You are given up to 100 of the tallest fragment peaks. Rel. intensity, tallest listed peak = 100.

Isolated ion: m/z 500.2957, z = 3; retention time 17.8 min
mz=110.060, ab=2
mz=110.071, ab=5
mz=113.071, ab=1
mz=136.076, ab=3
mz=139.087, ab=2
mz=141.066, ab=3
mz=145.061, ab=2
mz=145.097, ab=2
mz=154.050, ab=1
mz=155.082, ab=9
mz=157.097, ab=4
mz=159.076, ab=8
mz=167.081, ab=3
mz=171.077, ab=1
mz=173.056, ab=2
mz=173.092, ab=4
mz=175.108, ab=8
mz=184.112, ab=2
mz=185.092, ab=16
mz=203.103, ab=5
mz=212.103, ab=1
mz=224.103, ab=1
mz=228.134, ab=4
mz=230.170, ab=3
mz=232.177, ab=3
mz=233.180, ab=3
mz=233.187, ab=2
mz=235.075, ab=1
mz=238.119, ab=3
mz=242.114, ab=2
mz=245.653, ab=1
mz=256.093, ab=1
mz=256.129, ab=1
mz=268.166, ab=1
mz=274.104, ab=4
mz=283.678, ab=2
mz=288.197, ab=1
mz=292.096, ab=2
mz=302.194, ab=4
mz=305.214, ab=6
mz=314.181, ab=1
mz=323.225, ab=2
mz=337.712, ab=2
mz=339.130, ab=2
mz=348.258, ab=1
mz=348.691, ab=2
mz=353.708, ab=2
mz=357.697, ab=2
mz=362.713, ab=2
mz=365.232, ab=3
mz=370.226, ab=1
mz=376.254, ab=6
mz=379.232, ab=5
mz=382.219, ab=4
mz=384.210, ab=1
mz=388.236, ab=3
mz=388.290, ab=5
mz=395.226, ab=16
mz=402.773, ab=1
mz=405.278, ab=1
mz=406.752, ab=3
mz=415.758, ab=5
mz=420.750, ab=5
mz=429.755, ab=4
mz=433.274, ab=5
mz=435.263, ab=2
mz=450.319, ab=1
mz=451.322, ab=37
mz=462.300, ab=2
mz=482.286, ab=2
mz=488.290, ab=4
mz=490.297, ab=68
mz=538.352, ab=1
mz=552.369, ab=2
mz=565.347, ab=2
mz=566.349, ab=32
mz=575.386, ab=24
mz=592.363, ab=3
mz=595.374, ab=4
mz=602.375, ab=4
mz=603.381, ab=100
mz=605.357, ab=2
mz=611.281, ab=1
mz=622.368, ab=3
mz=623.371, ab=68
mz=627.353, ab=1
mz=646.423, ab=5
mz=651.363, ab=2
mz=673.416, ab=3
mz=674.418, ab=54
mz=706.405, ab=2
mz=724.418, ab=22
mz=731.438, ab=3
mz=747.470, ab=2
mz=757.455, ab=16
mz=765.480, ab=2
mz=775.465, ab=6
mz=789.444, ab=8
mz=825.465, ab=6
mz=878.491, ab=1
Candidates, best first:
#1 [+304.2071]-AGGLATTGDK[+304.2071]	very high, 99%
Modified residues: a TMTpro tag on the N-terminus and a TMTpro tag on K10
Monoisotopic mass: 1497.8648 Da
Matched intensity: 76%
Cleavages seen: 9 of 9
Explained peaks: internal TG-H2O (141.066), internal GD-CO (145.061), internal AT-CO (145.097), internal AT-H2O (155.082), internal TG (159.076), internal GD (173.056), internal AT (173.092), internal TT-CO (175.108), internal TT-H2O (185.092), internal TT (203.103), internal GGL (228.134), internal TGD-H2O (256.093), internal TGD (274.104), y2++ (283.678), intact tag (305.214), a1 (348.258), y4-H2O++ (353.708), y4++ (362.713), b1 (376.254), a2 (405.278), b2 (433.274), y1 (451.322), a3 (462.300), b3 (490.297), y2 (566.349), a4 (575.386), b4 (603.381), y3-H2O (605.357), y3 (623.371), a5 (646.423), b5 (674.418), y4-H2O (706.405), y4 (724.418), a6 (747.470), b6-H2O (757.455), b6 (775.465), y5 (825.465), y6-H2O (878.491)

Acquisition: The sample material stems from Mus musculus. Experimental condition: extract: streptavidin-enriched biotinylated proteins; fraction: fraction 5. Protease for the digest: trypsin. MS2 fragmentation method: HCD.